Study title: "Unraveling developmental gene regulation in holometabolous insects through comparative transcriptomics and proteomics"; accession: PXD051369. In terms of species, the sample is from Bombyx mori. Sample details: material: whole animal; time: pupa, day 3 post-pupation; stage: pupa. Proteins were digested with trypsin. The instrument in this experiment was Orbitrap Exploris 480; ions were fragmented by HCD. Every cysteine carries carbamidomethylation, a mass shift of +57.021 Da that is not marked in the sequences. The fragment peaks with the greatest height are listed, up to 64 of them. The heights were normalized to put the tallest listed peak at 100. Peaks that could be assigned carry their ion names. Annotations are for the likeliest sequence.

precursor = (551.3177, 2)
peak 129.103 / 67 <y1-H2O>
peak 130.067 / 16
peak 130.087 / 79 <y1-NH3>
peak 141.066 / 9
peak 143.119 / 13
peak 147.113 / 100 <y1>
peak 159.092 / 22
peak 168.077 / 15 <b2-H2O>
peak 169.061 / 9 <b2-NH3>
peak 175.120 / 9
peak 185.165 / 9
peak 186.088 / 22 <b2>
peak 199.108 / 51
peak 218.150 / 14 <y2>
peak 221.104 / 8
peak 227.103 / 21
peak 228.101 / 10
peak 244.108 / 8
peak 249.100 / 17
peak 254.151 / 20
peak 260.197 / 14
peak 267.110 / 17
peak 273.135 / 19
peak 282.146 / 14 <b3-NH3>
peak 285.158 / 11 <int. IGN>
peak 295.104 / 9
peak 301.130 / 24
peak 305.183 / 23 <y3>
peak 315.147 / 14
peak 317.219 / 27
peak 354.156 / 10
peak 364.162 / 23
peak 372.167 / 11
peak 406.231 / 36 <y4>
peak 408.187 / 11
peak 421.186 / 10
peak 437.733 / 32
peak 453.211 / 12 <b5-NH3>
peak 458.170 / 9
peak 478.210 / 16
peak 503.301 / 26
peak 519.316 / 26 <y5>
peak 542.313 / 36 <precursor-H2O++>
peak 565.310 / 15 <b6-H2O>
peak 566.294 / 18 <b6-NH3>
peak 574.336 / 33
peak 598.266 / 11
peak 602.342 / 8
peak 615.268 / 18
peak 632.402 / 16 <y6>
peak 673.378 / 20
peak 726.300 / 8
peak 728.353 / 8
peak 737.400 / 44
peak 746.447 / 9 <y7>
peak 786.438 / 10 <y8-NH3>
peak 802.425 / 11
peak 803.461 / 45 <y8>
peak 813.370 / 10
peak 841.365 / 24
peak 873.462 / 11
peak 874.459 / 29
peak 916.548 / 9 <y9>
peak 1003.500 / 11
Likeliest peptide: QGIGNLITSAK (confidence 0.99)
Explained intensity: 44%
Bond coverage: 9 of 10
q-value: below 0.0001
Organism: Bombyx mori
Precursor neutral mass: 1100.621 Da